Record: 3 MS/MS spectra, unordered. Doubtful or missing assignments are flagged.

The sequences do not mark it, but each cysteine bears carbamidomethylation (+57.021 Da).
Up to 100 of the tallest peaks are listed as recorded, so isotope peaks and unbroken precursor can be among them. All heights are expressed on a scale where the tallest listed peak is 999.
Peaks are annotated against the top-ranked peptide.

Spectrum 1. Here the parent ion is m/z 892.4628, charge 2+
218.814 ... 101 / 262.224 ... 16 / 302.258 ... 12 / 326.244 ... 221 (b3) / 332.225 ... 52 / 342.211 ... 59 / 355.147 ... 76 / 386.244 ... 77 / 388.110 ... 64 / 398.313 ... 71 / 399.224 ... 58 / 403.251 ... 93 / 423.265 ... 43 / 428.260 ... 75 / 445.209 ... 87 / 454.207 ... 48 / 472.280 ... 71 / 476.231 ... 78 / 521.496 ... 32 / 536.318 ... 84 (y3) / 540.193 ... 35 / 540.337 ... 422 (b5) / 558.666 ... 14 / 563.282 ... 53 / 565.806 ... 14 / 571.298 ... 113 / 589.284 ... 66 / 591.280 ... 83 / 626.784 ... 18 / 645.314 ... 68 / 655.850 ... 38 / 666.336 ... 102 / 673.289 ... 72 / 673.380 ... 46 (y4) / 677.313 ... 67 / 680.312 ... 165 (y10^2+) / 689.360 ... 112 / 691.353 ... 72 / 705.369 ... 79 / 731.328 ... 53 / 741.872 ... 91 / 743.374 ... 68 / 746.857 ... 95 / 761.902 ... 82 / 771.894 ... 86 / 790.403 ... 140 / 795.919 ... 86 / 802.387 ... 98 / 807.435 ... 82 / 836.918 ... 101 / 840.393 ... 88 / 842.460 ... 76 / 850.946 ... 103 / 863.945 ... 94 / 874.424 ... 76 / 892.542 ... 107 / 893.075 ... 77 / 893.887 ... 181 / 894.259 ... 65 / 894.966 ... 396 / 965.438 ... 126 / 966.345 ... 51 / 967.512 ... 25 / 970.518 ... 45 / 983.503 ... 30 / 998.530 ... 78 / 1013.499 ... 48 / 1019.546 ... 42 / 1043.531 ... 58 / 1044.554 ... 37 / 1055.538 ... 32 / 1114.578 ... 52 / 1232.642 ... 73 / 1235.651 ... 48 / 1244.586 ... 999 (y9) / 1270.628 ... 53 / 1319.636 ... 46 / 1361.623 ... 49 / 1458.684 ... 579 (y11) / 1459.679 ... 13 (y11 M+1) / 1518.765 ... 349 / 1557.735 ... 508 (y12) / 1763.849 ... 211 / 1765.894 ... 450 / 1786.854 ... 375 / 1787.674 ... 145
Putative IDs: {"LLVVDPETDEHFK(hib)R": 0.30, "other": 0.70}
Observed mass: 1782.911 Da

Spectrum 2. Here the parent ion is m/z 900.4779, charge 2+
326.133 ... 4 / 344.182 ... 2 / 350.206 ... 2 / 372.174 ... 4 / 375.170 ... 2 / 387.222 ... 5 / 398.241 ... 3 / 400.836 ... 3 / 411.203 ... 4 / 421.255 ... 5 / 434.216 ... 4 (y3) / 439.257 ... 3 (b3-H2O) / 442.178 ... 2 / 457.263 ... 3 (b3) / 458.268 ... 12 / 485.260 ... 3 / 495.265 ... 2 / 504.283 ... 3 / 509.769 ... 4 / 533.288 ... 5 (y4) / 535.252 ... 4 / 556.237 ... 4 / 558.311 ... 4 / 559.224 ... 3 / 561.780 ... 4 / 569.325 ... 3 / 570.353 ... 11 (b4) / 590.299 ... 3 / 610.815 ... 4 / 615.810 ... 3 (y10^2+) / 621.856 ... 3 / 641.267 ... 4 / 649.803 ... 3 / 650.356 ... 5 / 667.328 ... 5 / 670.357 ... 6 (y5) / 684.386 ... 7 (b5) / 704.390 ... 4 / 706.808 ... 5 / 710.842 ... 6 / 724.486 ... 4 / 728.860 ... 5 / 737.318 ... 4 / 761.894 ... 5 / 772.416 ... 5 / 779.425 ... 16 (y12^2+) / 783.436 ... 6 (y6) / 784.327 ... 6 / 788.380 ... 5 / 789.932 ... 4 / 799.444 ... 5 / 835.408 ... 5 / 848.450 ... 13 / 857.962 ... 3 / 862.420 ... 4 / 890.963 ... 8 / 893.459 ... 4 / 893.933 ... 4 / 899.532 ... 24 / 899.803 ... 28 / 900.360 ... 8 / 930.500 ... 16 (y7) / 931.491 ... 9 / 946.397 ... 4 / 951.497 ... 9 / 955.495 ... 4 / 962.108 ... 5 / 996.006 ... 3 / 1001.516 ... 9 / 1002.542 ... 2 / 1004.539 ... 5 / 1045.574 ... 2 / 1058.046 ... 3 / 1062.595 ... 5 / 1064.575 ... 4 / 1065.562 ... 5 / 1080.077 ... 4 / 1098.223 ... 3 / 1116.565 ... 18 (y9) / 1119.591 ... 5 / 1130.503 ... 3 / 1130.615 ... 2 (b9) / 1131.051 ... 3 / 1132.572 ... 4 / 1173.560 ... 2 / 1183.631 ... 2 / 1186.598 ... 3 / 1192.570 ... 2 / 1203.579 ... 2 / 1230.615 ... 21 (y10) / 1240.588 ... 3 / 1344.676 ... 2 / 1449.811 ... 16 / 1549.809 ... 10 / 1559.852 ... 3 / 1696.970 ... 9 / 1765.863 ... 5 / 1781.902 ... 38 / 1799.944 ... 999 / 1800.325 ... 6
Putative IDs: {"LEK(hib)INDAFLHVMQR": 0.40, "other": 0.60}
Observed mass: 1798.941 Da

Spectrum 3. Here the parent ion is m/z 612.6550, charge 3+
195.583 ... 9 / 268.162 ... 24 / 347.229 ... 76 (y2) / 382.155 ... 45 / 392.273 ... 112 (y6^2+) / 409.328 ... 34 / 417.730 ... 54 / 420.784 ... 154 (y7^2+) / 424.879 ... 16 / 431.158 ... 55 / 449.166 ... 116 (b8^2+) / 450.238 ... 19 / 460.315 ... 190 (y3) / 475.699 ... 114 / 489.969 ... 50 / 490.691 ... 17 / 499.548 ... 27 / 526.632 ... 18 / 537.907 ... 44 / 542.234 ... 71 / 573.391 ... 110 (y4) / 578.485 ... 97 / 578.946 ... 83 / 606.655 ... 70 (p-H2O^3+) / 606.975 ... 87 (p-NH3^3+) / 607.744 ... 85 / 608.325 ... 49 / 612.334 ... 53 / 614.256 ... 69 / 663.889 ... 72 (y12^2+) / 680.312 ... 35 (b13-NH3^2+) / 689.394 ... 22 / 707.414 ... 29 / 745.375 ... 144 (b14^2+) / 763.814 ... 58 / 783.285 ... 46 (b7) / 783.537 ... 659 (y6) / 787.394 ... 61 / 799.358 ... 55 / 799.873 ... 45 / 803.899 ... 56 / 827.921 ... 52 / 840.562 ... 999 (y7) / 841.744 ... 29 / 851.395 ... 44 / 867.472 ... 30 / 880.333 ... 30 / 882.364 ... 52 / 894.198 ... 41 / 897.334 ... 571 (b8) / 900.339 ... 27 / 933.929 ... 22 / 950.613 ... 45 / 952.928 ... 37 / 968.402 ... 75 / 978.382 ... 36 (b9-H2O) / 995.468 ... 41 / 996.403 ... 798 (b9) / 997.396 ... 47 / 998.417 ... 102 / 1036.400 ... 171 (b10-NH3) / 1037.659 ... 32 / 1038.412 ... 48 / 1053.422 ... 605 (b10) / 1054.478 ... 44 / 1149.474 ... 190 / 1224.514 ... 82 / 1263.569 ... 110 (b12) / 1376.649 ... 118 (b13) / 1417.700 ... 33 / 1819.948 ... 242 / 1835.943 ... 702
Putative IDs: {"HNEETGDNVGPLIIK(lac)K": 0.55, "HNEETGDNVGPLIIKK(lac)": 0.35}
Too few site-determining ions to place the modification firmly.
Organism: Mus musculus | Observed mass: 1834.943 Da

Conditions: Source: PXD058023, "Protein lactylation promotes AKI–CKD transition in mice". organism=Mus musculus. Kidney tissue ground in liquid nitrogen and lysed in 8 M urea with deacetylase inhibitors (NAM, TSA). Proteins reduced with DTT, alkylated with iodoacetamide and digested with trypsin. Lactyl-lysine peptides enriched, analysed by LC-MS/MS on a timsTOF Pro. The sample was digested using trypsin. The spectra were recorded on timsTOF Pro. These are deconvoluted peaks, so an ion of higher charge, the precursor included, can appear at its 1+ m/z.